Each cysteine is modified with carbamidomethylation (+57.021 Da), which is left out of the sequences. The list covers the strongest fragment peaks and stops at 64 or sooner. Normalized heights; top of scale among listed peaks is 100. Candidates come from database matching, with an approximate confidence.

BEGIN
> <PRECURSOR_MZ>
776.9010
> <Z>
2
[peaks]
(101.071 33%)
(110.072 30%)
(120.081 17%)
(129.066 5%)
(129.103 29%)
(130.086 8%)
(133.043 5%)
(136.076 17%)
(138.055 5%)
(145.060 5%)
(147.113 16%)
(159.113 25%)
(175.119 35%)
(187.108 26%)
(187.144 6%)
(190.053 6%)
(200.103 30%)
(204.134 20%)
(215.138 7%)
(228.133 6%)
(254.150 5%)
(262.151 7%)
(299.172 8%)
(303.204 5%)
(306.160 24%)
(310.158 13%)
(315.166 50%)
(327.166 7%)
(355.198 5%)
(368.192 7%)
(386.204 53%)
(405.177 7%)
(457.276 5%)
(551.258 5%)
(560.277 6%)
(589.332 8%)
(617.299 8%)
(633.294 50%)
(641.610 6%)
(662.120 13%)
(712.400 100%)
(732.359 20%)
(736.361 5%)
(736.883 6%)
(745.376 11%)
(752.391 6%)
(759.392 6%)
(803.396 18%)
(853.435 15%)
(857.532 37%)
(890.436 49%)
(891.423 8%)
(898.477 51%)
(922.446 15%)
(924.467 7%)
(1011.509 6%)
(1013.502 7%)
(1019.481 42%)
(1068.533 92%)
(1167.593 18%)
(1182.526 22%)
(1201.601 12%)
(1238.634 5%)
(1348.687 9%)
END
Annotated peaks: 1068.533 y11 | 386.204 b4 | 315.166 b3 | 101.071 Q immonium | 129.103 y1-H2O | 187.108 b2 | 159.113 a2 | 204.134 y2 | 1167.593 y12 | 136.076 Y immonium | 147.113 y1 | 853.435 y8 | 1348.687 y14-H2O | 130.086 y1-NH3 | 589.332 y6 | 299.172 int. VQA | 368.192 b4-H2O | 924.467 y9 | 752.391 y7 | 228.133 int. AVG | 1011.509 y10 | 1238.634 y13 | 303.204 y3
Candidates, best first:
  SVQAVGSATYSAQVGK [confident, 99%]
Mods: none | Calculated mass: 1551.7893 Da | Mass error: -1.2 ppm | Share of listed intensity explained: 39% | Bonds covered: 12 of 15 | From protein: Translation initiation factor, putative (Tb05.27M3.120, Q57Z81) | Protein positions: 287-302 | Species: Trypanosoma brucei | Precursor neutral mass: 1551.787 Da

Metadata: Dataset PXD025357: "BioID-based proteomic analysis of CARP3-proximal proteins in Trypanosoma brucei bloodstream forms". Derived from Trypanosoma brucei. Recorded for this sample: material: cells; time: bloodstream form. The protein sample was treated with trypsin for digestion. Data acquired on Q Exactive. These are deconvoluted peaks, so an ion of higher charge, the precursor included, can appear at its 1+ m/z.